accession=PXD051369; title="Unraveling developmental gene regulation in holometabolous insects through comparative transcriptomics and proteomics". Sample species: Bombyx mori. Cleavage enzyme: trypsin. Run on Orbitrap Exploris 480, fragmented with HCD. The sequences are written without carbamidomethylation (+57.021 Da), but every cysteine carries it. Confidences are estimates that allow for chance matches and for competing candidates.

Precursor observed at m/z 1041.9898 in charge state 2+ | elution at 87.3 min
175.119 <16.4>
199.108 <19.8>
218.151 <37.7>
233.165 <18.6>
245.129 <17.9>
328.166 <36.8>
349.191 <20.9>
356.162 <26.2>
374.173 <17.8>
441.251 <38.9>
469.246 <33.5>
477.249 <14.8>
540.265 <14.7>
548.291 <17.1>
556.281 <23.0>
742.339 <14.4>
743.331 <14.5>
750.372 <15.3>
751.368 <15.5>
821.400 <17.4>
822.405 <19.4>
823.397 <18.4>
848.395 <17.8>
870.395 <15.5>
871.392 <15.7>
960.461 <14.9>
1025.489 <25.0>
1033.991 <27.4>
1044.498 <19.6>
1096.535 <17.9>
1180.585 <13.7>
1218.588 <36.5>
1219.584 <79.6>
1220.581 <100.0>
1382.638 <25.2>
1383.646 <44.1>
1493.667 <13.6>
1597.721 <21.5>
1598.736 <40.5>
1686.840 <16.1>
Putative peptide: EPFLSQYPYHAAMAGAMAK, 90%
Modifications: none
Formula: C95H139N23O26S2
Matched intensity: 31%
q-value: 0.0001
Protein's organism: Bombyx mori
Assignments:
175.119 <16.4> (?)
199.108 <19.8> (a2)
218.151 <37.7> (y2)
233.165 <18.6> (?)
245.129 <17.9> (?)
328.166 <36.8> (?)
349.191 <20.9> (y3)
356.162 <26.2> (b3-H2O)
374.173 <17.8> (b3)
441.251 <38.9> (?)
469.246 <33.5> (b4-H2O)
477.249 <14.8> (y5)
540.265 <14.7> (?)
548.291 <17.1> (y6)
556.281 <23.0> (b5-H2O)
742.339 <14.4> (?)
743.331 <14.5> (?)
750.372 <15.3> (y8)
751.368 <15.5> (?)
821.400 <17.4> (y9)
822.405 <19.4> (?)
823.397 <18.4> (b15-H2O^2+)
848.395 <17.8> (b7-NH3)
870.395 <15.5> (?)
871.392 <15.7> (?)
960.461 <14.9> (?)
1025.489 <25.0> (?)
1033.991 <27.4> (?)
1044.498 <19.6> (?)
1096.535 <17.9> (?)
1180.585 <13.7> (?)
1218.588 <36.5> (y12)
1219.584 <79.6> (?)
1220.581 <100.0> (?)
1382.638 <25.2> (?)
1383.646 <44.1> (?)
1493.667 <13.6> (?)
1597.721 <21.5> (?)
1598.736 <40.5> (?)
1686.840 <16.1> (?)